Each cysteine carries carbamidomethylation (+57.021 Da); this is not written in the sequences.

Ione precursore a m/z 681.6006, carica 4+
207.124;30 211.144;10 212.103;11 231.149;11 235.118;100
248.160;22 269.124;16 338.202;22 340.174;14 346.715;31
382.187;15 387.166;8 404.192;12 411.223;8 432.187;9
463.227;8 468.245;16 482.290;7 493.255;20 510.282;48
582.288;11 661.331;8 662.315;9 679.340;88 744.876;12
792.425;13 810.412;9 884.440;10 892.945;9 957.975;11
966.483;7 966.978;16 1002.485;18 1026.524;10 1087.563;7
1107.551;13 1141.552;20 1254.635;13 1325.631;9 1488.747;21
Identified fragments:
y2: 248.160
y3: 411.223
y4: 468.245
y5: 582.288
y6: 679.340
y6++: 340.174
y7: 792.425
y9: 1026.524
y10: 1141.552
y11: 1254.635
y13: 1488.747
y13++: 744.876
y18++: 1002.485
y20++: 1107.551
b4: 510.282
b16++: 892.945
b17++: 966.483
y6-H2O: 661.331
y6-NH3: 662.315
b4-NH3: 493.255
b16-NH3++: 884.440
b17-NH3++: 957.975
a4: 482.290
int(PH-CO): 207.124
int(PI): 211.144
int(PN): 212.103
int(PH): 235.118
int(PNG): 269.124
int(FPH): 382.187
int(PNGY): 432.187
int(PHID): 463.227
b17++ M+1: 966.978
Likeliest peptide: KFPHPIAGNCLPHIDSFLPNGYTK 99%
Chemical formula: C126H187N33O33S | Intensity explained: 85% | Cleavages seen: 13 of 23 | Organism: Acetivibrio thermocellus | Precursor neutral mass: 2722.373 Da

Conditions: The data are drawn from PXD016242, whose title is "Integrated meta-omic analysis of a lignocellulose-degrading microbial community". Cells separated from substrate by centrifugation, bead-beating lysis, SDS-PAGE with each lane cut into 16 slices, in-gel trypsin digestion, C18 desalting; nanoLC-MS/MS on Q Exactive, 90 min gradient, data-dependent top-10, label-free quantification. Sample conditions: organism: SEM1b microbial consortium (Ruminiclostridium thermocellum, Coprothermobacter proteolyticus, Methanothermobacter thermautotrophicus and others); material: cells from culture; medium: spruce cellulose medium; time: 13 h. Protease for the digest: trypsin. Instrument used: Q Exactive. Fragmentation used: HCD.